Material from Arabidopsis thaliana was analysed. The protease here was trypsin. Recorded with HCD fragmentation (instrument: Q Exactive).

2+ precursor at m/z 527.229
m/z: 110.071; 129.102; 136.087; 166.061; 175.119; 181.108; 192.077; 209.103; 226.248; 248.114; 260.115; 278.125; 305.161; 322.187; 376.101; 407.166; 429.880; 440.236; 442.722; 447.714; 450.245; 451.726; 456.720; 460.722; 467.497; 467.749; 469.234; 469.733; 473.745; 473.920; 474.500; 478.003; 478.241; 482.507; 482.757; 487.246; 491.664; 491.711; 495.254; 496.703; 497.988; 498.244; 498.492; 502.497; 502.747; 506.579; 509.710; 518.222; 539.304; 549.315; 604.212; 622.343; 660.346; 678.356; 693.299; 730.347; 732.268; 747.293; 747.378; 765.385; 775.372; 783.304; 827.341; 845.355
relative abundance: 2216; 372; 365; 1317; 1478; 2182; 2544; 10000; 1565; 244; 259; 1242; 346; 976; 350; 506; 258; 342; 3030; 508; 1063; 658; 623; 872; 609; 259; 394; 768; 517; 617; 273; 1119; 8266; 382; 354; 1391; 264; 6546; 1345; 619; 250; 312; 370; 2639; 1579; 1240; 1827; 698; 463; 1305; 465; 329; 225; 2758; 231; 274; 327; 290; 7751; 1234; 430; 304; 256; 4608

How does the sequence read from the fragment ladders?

The precursor at m/z 527.229, charge 2+, has a neutral mass of 1052.443 Da.

y series read C-terminus first; origin at water plus a proton (19.018):
y1 175.119: +156.101 = R
y2 322.187: +147.068 = F
y3 450.245: +128.058 = Q
y4 549.315: +99.070 = V
y5 678.356: +129.041 = E
y6 845.355: +166.999 = S(+79.97)
Delta mass, final y ion to intact peptide (MH+): 208.10 = a gap that may be A + H (this step gives no order)

b ions, from the N-terminus, starting at a proton (1.007):
b2 209.103: +208.096 = a gap that may be A + H (this step gives no order)
b3 376.101: +166.998 = S(+79.97)
b5 604.212: +228.111 = a gap that may be D + L/I, or E + V, or M + P (this step gives no order)
b6 732.268: +128.056 = Q
Going from the last b ion to the whole peptide (MH+ minus water): 303.17 = a gap that may be F + R (this step gives no order)

Putting the steps together: <208.096>S[Phospho]EVQFR. This is not a full sequence.

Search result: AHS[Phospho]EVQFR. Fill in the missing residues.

AH accounts for the 208.096 gap (calc. 208.096).
Total: 1052.444 Da calculated, 1052.443 Da from the precursor.

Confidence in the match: near certain, 99%
Annotated peaks: 110.07 (immonium H) | 175.12 (y1) | 181.11 (a2) | 209.10 (b2) | 278.13 (b3-H3PO4) | 305.16 (y2-NH3) | 322.19 (y2) | 376.10 (b3) | 407.17 (b4-H3PO4) | 442.72 (y7-H3PO4(2+)) | 450.25 (y3) | 478.24 (parent-H3PO4(2+)) | 491.71 (y7(2+)) | 518.22 (parent-H2O(2+)) | 549.32 (y4) | 604.21 (b5) | 660.35 (y5-H2O) | 678.36 (y5) | 732.27 (b6) | 747.38 (y6-H3PO4) | 827.34 (y6-H2O) | 845.36 (y6)